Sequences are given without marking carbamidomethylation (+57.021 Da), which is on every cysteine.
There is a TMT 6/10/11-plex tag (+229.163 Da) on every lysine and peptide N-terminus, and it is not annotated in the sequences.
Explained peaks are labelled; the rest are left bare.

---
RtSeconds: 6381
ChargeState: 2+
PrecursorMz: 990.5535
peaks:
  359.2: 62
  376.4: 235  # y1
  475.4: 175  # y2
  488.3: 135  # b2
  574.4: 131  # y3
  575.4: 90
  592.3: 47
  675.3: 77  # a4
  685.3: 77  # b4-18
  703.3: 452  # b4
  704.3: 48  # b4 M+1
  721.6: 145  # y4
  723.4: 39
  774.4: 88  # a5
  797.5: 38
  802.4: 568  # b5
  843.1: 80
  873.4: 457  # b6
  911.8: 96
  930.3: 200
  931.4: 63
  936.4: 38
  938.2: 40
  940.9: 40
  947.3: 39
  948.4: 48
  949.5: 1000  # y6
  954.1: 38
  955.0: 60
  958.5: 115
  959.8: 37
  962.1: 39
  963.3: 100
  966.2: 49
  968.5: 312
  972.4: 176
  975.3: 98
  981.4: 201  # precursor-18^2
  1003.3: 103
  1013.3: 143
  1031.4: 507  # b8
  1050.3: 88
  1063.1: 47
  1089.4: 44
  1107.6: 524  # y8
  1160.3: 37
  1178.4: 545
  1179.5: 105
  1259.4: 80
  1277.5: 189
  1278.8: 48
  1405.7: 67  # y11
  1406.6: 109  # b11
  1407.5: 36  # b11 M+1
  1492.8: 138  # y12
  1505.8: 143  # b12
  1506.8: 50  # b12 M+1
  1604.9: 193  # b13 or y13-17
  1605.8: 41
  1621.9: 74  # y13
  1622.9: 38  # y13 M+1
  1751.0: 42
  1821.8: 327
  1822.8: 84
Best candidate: EESQVAGTPMFVVK
Confidence: probable, 90%
Matched intensity: 59% | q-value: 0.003 | Protein's organism: Homo sapiens | Neutral mass: 1979.092 Da | Residues the ladder does not order: G7-T8, P9-M10

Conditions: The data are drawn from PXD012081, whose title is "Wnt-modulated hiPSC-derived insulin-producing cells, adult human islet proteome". The origin of the sample is Homo sapiens. Sample details: run type: fraction series; material: hiPSC-derived pancreatic endocrine cells and adult pancreatic islets (mixed in TMT pool); extract: basic pH reversed-phase peptide fraction. The protein sample was treated with trypsin for digestion. How were the spectra acquired? On Orbitrap Fusion, using CID. Fragment m/z values are accurate only to about 0.5.